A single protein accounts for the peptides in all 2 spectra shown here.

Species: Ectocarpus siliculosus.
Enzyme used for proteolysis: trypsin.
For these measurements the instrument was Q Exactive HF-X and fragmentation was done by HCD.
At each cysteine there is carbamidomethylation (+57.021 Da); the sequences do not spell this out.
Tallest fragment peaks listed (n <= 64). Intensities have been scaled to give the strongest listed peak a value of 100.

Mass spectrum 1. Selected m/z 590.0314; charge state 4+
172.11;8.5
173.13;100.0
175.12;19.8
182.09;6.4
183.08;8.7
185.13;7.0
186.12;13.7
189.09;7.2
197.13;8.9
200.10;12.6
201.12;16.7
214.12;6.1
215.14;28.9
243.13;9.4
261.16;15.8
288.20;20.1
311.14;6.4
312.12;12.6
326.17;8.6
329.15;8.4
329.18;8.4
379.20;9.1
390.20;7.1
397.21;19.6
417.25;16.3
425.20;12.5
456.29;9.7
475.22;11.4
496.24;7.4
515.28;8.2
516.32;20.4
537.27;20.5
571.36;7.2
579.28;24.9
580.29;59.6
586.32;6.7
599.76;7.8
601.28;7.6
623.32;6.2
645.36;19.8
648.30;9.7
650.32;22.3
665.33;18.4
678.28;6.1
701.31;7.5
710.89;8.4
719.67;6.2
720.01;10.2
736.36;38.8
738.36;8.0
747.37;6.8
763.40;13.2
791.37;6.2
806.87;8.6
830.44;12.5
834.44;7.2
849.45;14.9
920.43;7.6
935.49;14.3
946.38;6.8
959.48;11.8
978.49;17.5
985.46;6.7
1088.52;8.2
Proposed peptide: SITSENIHSHYEEGQEVEIR [0.99]
Annotation: 175.12 y1 | 288.20 y2 | 417.25 y3 | 516.32 y4 | 645.36 y5 | 830.44 y7 | 959.48 y8 | 1088.52 y9 | 806.87 y13^2+ | 920.43 y15^2+ | 719.67 y18^3+ | 201.12 b2 | 173.13 a2 | 720.01 y18^3+ iso1

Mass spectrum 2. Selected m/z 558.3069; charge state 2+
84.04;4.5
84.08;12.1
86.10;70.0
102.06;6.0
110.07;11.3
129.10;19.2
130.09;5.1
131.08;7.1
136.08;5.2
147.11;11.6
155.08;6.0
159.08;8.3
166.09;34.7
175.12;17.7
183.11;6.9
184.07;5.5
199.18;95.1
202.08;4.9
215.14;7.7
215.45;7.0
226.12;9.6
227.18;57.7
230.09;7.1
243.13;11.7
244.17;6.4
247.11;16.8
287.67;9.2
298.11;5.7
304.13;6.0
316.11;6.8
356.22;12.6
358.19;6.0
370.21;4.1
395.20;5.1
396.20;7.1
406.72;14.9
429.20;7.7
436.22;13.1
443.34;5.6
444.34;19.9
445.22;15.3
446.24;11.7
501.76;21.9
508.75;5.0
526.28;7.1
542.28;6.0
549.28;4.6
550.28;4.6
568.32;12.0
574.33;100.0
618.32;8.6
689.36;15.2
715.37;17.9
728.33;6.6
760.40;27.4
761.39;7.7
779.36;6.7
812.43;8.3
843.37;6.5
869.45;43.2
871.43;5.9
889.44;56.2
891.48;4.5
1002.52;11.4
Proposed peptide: ILEADPSSRK [0.99]
Annotation: 147.11 y1 | 574.33 y5 | 287.67 y5^2+ | 689.36 y6 | 760.40 y7 | 889.44 y8 | 445.22 y8^2+ | 1002.52 y9 | 501.76 y9^2+ | 227.18 b2 | 356.22 b3 | 542.28 b5 | 129.10 y1-H2O | 130.09 y1-NH3 | 871.43 y8-H2O | 436.22 y8-H2O^2+ | 199.18 a2 | 215.14 internal LE-CO | 243.13 internal LE | 298.11 internal EAD-H2O | 316.11 internal EAD | 429.20 internal LEAD | 84.04 imm(E-H2O) | 84.08 imm(K-NH3) | 86.10 imm(L/I) | 102.06 imm(E)
Probably mixed in: VM(+15.99)GPPPTSGTR, charge 2, m/z 558.28; its peaks: 175.12 y1 | 247.11 b2 | 304.13 b3 | 618.32 y6 | 715.37 y7 | 812.43 y8 | 869.45 y9

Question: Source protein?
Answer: 30S ribosomal protein S1 (Esi_0038_0064, D8LLY2).

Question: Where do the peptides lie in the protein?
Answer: SITSENIHSHYEEGQEVEIR (350-369), ILEADPSSRK (458-467).

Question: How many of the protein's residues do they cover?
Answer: The coverage comes to 30 of 749 residues, or 4%.